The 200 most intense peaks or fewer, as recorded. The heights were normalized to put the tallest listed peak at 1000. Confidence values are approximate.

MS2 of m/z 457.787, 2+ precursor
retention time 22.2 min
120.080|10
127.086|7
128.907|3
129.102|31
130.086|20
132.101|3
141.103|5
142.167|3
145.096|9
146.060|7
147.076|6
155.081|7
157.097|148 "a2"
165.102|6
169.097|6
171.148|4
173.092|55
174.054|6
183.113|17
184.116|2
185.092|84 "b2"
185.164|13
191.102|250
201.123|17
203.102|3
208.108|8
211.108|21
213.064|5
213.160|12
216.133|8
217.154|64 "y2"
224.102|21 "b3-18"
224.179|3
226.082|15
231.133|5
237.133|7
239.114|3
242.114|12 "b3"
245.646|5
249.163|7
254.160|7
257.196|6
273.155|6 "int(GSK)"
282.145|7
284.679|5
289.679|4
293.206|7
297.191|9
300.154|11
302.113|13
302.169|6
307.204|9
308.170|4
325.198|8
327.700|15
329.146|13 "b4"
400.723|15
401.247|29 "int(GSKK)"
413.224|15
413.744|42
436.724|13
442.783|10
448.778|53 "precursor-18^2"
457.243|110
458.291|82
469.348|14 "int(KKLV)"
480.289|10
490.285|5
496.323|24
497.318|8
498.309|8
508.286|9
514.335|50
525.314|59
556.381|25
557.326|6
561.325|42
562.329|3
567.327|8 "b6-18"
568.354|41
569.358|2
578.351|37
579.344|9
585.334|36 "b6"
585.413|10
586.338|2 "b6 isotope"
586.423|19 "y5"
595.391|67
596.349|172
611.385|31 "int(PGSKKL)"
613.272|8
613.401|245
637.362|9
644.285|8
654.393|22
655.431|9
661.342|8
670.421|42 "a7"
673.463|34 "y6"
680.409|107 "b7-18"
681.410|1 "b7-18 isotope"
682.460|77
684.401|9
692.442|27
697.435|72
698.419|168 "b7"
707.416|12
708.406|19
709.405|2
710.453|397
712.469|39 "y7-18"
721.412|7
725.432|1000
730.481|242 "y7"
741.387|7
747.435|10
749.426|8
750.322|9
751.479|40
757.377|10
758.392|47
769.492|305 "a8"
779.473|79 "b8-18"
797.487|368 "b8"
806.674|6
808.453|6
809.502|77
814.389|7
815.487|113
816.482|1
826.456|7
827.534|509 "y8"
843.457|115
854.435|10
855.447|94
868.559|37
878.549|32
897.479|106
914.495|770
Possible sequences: {"SPGSKKLVV": "99%"}
Modifications: none | Theoretical neutral mass: 913.5597 Da | Explained intensity: 33% | Species: Homo sapiens | Precursor neutral mass: 913.559 Da | Residues the ladder does not order: none

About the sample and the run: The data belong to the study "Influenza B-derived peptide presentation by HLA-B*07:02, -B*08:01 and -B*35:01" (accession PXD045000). Derived from Homo sapiens. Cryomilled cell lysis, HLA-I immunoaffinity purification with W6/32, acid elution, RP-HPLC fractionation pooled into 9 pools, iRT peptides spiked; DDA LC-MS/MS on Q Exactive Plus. Sample conditions: strain: C1R.B*07:02; material: B-lymphoblastoid cells; genotype: transfected with HLA-B*07:02; treatment: uninfected; extract: HLA class I peptides immunopurified with W6/32 antibody; fraction: pool 1. The peptides were analyzed without enzymatic digestion.